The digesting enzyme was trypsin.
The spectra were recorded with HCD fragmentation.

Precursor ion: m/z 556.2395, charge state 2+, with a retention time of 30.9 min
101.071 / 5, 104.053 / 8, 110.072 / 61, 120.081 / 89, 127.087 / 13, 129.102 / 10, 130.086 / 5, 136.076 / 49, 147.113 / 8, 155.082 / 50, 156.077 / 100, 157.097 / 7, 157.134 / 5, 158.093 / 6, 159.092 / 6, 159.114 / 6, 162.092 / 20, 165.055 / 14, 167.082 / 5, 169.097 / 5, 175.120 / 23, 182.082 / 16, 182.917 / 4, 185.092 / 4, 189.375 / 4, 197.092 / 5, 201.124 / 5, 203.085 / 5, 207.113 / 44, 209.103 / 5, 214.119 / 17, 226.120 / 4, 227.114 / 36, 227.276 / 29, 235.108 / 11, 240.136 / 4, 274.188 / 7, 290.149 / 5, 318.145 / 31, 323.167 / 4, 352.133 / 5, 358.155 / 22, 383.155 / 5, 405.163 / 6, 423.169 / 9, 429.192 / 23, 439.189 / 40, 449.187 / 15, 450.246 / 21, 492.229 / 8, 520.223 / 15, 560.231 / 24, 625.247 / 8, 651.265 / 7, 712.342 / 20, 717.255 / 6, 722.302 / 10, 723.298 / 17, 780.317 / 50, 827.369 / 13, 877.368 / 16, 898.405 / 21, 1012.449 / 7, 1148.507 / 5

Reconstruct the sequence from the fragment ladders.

At charge 2+, a precursor m/z of 556.2395 gives a neutral mass of 1110.464 Da.

y ions read from the C-terminal end; the starting point is water plus a proton (19.018):
y1 156.077: +137.059 = H
y2 227.114: +71.037 = A
y3 358.155: +131.041 = M
y4 429.192: +71.037 = A
y5 560.231: +131.039 = M
y6 723.298: +163.067 = Y
y7 780.317: +57.019 = G
y8 877.368: +97.051 = P
Mass difference, last y ion to MH+: 234.10 = possibly A + Y, or F + S, or H + P

That gives [234.10]PGYMAMAH; these steps do not settle the rest.

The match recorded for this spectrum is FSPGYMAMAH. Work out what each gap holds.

234.10 = FS (calculated 234.100)
Total: 1110.463 Da calculated, 1110.464 Da from the precursor.

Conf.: near certain
Fragment ions: 156.08: y1, 227.11: y2, 358.16: y3, 429.19: y4, 560.23: y5, 723.30: y6, 780.32: y7, 877.37: y8, 439.19: y8^2+, 235.11: b2, 209.10: y2-H2O, 207.11: a2, 127.09: internal PG-CO, 155.08: internal PG, 157.10: internal SP-CO, 167.08: internal SP-H2O, 185.09: internal SP, 203.09: internal MA, 318.15: internal PGY, 352.13: internal GYM, 405.16: internal MAMA, 423.17: internal GYMA, 449.19: internal PGYM, 520.22: internal PGYMA, 651.27: internal PGYMAM, 104.05: Imm-M, 110.07: Imm-H, 120.08: Imm-F, 136.08: Imm-Y